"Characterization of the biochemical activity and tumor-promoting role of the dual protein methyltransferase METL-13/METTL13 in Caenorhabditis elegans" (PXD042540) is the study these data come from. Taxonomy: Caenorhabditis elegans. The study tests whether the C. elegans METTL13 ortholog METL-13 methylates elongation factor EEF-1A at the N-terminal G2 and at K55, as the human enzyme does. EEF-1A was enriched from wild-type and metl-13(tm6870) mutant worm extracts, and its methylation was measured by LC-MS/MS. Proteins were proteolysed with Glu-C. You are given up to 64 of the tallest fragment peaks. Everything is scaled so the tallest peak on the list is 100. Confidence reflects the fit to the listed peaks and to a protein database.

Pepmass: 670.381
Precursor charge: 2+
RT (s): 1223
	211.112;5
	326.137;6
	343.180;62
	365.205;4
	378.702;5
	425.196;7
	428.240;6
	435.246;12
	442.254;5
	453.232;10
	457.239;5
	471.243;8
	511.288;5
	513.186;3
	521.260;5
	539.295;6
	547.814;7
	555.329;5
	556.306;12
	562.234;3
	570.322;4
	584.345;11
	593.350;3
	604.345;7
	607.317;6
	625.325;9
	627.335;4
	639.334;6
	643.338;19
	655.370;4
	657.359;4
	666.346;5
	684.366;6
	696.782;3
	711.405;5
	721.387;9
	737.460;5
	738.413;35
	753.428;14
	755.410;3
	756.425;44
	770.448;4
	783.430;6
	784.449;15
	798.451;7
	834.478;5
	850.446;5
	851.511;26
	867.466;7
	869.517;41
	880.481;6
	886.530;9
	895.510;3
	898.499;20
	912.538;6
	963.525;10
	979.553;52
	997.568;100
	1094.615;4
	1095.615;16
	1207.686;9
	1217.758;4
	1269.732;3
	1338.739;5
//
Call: VTINQSLLQPLN
Est. probability: 99%
Mods: none
Molecular formula: C59H102N16O19
Theoretical neutral mass: 1338.7507 Da
Observed mass: 1338.747 Da
Specificity: one end was not made by the enzyme
Residues whose order the peaks leave open: V1-Q5
Fragment matches:
- 457.239: internal-TINQ
- 556.306: b5
- 584.345: y5
- 625.325: b6-H2O
- 643.338: b6
- 738.413: b7-H2O
- 756.425: b7
- 784.449: y7
- 851.511: b8-H2O
- 869.517: b8
- 979.553: b9-H2O
- 997.568: b9
- 1094.615: b10
- 1207.686: b11